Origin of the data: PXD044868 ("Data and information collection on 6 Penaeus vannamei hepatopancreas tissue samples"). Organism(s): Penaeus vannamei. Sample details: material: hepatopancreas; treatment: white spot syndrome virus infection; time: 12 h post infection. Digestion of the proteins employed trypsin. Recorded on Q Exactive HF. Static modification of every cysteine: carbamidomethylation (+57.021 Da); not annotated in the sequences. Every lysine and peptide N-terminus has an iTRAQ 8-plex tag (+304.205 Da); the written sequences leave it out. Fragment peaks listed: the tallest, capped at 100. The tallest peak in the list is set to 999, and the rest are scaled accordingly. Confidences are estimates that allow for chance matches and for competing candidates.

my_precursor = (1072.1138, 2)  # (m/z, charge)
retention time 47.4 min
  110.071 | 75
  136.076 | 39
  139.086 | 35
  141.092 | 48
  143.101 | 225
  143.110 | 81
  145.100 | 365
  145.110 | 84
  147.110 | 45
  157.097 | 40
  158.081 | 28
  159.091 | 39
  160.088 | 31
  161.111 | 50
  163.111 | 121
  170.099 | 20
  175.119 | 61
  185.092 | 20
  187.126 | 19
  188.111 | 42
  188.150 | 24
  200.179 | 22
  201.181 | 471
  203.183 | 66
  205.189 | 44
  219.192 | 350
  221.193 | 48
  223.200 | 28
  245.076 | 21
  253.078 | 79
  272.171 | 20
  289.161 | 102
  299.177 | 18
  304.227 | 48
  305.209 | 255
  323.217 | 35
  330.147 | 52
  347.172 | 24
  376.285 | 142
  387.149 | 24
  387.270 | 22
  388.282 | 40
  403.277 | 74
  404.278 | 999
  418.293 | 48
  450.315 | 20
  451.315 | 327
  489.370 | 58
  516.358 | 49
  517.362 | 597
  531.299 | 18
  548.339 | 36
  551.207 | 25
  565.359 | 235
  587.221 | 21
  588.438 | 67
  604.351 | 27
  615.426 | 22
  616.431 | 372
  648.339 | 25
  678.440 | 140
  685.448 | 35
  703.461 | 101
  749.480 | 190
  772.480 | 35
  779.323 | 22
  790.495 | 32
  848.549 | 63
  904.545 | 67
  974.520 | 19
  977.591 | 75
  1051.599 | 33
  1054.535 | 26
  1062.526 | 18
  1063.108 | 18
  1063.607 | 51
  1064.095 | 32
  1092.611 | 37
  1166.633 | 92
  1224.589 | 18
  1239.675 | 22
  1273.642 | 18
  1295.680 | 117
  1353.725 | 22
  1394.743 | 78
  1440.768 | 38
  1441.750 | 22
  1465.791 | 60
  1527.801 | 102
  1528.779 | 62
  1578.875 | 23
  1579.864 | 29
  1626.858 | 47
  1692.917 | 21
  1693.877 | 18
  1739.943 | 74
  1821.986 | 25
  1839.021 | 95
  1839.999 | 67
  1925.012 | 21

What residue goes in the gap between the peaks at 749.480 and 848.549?
The residue mass of valine (V) is 99.068, which matches the gap of 99.069.

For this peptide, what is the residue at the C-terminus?
Lysine (K)

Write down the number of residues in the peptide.
Residues: 14.

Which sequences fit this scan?
VLVSSNFDEVALNK
Certainty: firm

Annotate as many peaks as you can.
404.278: b1
517.362: b2
616.431: b3
451.315: y1
305.209: whole tag
565.359: y2
749.480: y4
376.285: a1
678.440: y3
1295.680: b9
1527.801: y11
703.461: b4
1166.633: b8
1394.743: b10
977.591: y6
1739.943: y13
588.438: a3
904.545: b6
848.549: y5
1465.791: b11
489.370: a2
1063.607: p-NH3 2+
1626.858: y12
1440.768: y10
1092.611: y7
548.339: y2-NH3
772.480: b5-H2O
685.448: b4-H2O
1051.599: b7
790.495: b5
1578.875: b12
1239.675: y8
1353.725: y9
245.076: internal-DE
1692.917: b13
1063.108: p-H2O 2+